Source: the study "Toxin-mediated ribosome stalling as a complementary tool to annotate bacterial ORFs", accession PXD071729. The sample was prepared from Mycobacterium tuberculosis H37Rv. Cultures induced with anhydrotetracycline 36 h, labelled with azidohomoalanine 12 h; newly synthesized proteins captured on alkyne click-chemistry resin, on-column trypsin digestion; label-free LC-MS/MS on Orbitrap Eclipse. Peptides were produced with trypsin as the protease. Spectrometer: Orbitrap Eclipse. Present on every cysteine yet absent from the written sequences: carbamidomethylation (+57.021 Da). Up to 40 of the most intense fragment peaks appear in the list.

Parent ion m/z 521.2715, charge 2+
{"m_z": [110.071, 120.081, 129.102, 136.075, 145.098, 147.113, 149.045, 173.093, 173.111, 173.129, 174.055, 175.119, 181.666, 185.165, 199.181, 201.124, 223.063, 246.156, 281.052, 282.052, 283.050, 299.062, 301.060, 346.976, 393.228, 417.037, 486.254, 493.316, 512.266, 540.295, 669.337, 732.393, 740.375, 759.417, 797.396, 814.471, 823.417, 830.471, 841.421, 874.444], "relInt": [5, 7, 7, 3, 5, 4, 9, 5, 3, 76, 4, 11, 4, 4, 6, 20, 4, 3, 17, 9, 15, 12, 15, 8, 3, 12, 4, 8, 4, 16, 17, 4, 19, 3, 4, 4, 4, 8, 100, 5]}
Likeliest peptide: TVTAEFFAR
Confidence: high
Modified residues: none
Molecular formula: C48H72N12O14
Calculated mass: 1040.5291 Da
Error: -0.6 ppm
Backbone bonds with an ion: 7 of 8
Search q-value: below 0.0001
Source protein: Uncharacterized oxidoreductase Rv2900c (Rv2900c, P9WJP9)
Location: 105-113
Neutral mass: 1040.528 Da
Assigned peaks:
* 120.081 = imm F
* 145.098 = TA-CO internal
* 173.093 = TA internal
* 173.129 = a2
* 175.119 = y1
* 201.124 = b2
* 246.156 = y2
* 393.228 = y3
* 512.266 = precursor-H2O 2+
* 540.295 = y4
* 669.337 = y5
* 740.375 = y6
* 823.417 = y7-H2O
* 841.421 = y7